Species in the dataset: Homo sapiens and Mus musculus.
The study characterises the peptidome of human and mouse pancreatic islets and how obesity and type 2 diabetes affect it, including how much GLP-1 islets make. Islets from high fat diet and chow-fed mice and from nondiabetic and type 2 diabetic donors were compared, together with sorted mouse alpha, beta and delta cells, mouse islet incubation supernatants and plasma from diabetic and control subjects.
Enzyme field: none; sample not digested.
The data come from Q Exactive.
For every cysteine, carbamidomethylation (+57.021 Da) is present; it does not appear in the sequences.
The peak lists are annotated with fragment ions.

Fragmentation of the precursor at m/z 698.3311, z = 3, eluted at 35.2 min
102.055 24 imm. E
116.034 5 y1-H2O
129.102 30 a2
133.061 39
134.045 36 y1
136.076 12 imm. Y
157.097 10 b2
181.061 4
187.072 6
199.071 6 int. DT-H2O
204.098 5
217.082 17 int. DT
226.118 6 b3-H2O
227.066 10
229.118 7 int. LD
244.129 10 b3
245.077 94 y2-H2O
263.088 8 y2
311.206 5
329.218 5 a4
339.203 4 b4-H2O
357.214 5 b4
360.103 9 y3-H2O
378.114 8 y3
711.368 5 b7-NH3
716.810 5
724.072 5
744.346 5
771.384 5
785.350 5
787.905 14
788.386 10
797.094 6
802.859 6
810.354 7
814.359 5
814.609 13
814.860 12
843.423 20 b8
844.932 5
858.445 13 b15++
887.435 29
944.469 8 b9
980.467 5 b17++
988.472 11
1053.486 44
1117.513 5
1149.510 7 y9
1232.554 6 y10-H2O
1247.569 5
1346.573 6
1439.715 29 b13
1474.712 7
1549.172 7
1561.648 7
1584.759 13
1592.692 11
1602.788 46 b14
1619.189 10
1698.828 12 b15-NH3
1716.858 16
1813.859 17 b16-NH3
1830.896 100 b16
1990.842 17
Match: VGSLKNEDTPNRQYLDED
Posterior probability: 0.99
Also possible: none
Mods: none; Formula: C87H137N25O35; Precursor mass error: +0.3 ppm; Matched intensity: 61%; Protein match: Secretogranin-2 (Scg2, Q03517); Stretches of unproven order: V1-G2, K5-D8, P10-Q13